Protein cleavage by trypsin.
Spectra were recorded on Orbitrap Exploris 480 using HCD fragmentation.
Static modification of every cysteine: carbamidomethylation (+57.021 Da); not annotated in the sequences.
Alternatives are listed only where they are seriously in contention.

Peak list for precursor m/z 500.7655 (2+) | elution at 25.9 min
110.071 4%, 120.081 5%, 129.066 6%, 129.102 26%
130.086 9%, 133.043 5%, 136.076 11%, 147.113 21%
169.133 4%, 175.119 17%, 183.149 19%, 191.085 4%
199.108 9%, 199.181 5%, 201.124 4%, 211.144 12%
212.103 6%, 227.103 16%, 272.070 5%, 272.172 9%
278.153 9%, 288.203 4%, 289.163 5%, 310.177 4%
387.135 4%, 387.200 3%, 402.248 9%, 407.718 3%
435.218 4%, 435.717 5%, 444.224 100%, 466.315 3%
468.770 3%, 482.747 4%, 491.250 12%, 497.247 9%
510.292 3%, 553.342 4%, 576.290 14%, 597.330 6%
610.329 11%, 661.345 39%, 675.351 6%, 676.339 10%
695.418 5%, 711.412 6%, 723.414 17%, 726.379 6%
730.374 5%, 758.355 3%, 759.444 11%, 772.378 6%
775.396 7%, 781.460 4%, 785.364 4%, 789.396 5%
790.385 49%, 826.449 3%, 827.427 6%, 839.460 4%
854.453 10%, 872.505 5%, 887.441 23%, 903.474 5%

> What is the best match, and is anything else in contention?
LPECVINR
Estimated confidence: 99%
Other possibilities: none in contention

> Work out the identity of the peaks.
133.043  imm(C(cam))
175.119  y1
183.149  a2
199.108  int. PE-CO
211.144  b2
227.103  int. PE
289.163  y2
387.135  int. PEC
402.248  y3
435.218  y7-H2O^2+
435.717  y7-NH3^2+
444.224  y7^2+
661.345  y5
772.378  y6-H2O
790.385  y6
887.441  y7

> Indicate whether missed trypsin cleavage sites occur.
No site was missed.

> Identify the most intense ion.
Assignment for m/z 444.224: y7^2+, i.e. the last 7 residues (PECVINR), charge 2+.